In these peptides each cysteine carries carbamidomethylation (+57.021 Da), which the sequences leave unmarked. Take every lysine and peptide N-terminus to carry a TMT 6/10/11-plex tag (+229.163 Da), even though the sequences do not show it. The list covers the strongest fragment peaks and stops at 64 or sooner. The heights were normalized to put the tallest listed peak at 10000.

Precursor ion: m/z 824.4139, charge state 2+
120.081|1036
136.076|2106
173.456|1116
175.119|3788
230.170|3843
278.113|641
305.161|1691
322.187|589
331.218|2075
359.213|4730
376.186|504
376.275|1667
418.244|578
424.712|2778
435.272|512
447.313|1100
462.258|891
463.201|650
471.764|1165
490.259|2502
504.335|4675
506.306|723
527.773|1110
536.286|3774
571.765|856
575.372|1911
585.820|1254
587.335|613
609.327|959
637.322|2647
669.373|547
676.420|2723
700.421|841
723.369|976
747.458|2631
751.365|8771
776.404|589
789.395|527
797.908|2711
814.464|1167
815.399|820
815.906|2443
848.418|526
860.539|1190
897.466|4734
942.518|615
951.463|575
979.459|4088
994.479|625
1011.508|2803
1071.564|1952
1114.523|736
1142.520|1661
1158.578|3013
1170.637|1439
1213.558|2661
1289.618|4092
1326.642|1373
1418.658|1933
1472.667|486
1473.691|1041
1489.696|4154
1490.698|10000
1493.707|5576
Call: EMFNPMYALFR, 0.99
PTMs: only the fixed ones; Theoretical neutral mass: 1646.8152 Da; Error: -1.2 ppm; Bonds covered: 10 of 10; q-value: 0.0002; Protein: E3 ubiquitin-protein ligase HUWE1 (HUWE1, Q7Z6Z7); Residues: 4072-4082; Observed mass: 1646.813 Da
Ion assignments:
120.081,F immonium
136.076,Y immonium
175.119,y1
230.170,whole tag
305.161,y2-NH3
322.187,y2
331.218,a1
359.213,b1
418.244,y3-NH3
435.272,y3
462.258,a2
463.201,internal PMYA
490.259,b2
506.306,y4
609.327,a3
637.322,b3
669.373,y5
723.369,a4
751.365,b4
815.906,p-NH3^2
848.418,b5
897.466,y7
951.463,a6
979.459,b6
994.479,y8-NH3
1011.508,y8
1114.523,a7
1142.520,b7
1158.578,y9
1213.558,b8
1289.618,y10
1326.642,b9

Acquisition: Derived from Homo sapiens. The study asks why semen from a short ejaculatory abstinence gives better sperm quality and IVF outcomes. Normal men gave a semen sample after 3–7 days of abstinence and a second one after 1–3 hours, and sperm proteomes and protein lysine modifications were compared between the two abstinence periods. Sample conditions: material: sperm from semen; clinical group: normal. Protease for the digest: trypsin. Spectra from Orbitrap Fusion, fragmentation method HCD.